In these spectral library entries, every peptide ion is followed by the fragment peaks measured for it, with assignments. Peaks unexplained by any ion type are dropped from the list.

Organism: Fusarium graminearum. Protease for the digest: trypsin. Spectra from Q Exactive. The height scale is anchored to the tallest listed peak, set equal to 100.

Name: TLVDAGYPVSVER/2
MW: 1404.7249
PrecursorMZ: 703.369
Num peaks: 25
136.076 10 immonium Y
175.120 17 y1
187.109 3 internal-VS
187.145 100 a2
215.104 8 internal-VD
215.140 73 b2
244.094 3 internal-DAG
286.141 3 internal-VDA
304.162 3 y2
314.208 6 b3
328.186 3 internal-LVD
343.162 3 internal-VDAG
407.157 4 internal-DAGY
411.223 2 b4-H2O
429.235 5 b4
490.264 5 y4
512.270 2 internal-PVSVE
539.289 3 b6-H2O
669.359 5 y6-NH3
686.385 82 y6
849.447 15 y7
906.469 49 y8
977.507 38 y9
1092.537 64 y10
1191.605 35 y11
Chance of being right: 99%

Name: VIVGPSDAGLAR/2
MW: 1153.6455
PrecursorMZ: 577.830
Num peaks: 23
86.097 79 immonium L/I
101.072 4 internal-AG-CO
127.087 5 internal-GP-CO
129.066 4 internal-AG
129.103 23 internal-VG-CO
155.082 6 internal-GP
157.097 9 internal-VG
175.120 17 y1
185.093 4 internal-PS
185.165 100 a2
213.160 73 b2
369.250 3 b4
393.710 37 y8++
413.216 4 y9-H2O++
416.262 9 y4
422.222 10 y9++
487.300 32 y5
602.325 12 y6
689.360 17 y7
786.413 38 y8
826.411 3 y9-NH3
843.433 85 y9
942.503 73 y10
Chance of being right: 99%

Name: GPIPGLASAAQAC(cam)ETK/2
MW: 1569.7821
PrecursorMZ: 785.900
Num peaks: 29
127.087 32 a2
129.103 5 y1-H2O
147.113 5 y1
155.082 100 b2
240.171 20 a3
248.162 10 y2
250.155 5 b3-H2O
268.166 41 b3
339.203 18 internal-PGLA
359.194 4 y3-H2O
377.203 3 y3
422.239 4 b5
426.235 5 internal-PGLAS
497.270 5 internal-PGLASA
537.233 15 y4
608.274 17 y5
643.318 5 y13-H2O++
643.817 7 y13-NH3++
652.322 50 y13++
719.307 4 y6-NH3
736.329 16 y6
807.368 32 y7
878.403 27 y8
965.438 54 y9
1036.474 49 y10
1149.555 9 y11
1206.582 23 y12
1286.626 4 y13-NH3
1303.637 65 y13
Chance of being right: 99%

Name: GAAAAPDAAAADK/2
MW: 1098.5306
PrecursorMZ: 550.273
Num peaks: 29
84.082 10 immonium K-NH3
101.072 19 a2
115.087 11 internal-AA-CO
129.066 37 b2
129.103 13 y1-H2O
143.082 23 internal-AA
147.113 13 y1
169.098 14 internal-AP
200.104 88 b3
213.088 10 internal-PD
214.120 12 internal-AAA
243.146 29 a4
262.141 8 y2
271.141 62 b4
284.125 18 internal-APD
314.183 18 a5
333.178 13 y3
342.179 13 b5
355.162 17 internal-AAPD
379.689 35 y8++
404.215 18 y4
426.199 19 internal-PDAAA
475.252 12 y5
497.238 14 internal-PDAAAA
546.291 22 y6
661.318 14 y7
758.371 100 y8
829.408 29 y9
900.445 11 y10
Chance of being right: 99%

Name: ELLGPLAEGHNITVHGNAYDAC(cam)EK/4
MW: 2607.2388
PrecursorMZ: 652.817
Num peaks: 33
183.150 24 internal-PL-CO
211.145 12 internal-PL
215.140 100 a2
225.124 16 b2-H2O
243.134 33 b2
268.166 20 internal-LGP
338.209 14 b3-H2O
339.205 9 internal-GPLA
436.187 13 y3
507.225 33 y4
582.742 29 y10++
622.256 15 y5
662.634 15 y18+++
662.965 22 y18+++ M+1
682.800 9 y12++
700.329 10 y19+++
732.679 18 y20+++
733.013 32 y20+++ M+1
751.686 26 y21+++
752.020 41 y21+++ M+1
785.313 15 y6
796.365 8 y14++
796.860 13 y14++ M+1
856.356 14 y7
893.404 22 y16++
957.923 19 y17++
970.397 12 y8
993.448 24 y18++
993.946 43 y18++ M+1
1027.417 58 y9
1164.478 31 y10
1263.551 9 y11
1364.600 15 y12
Chance of being right: 99%

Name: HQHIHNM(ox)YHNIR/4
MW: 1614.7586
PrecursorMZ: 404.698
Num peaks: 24
136.076 35 immonium Y
175.120 41 y1
223.156 15 internal-HI-CO
248.115 18 b2-H2O
249.099 36 b2-NH3
251.151 11 internal-HI
252.110 21 internal-HN
266.125 43 b2
270.157 28 y4++
288.203 26 y2
327.168 26 b5++
384.189 52 b6++
385.175 100 b3-H2O
385.221 16 y3-NH3
388.697 29 precursor-CH4SO++++
388.946 21 precursor-CH4SO++++ M+1
402.247 93 y3
457.705 15 b7++
516.271 22 b4
518.758 28 y8-CH4SO++
539.308 57 y4
550.758 16 y8++
702.371 25 y5
899.450 27 y7-CH4SO
Chance of being right: 99%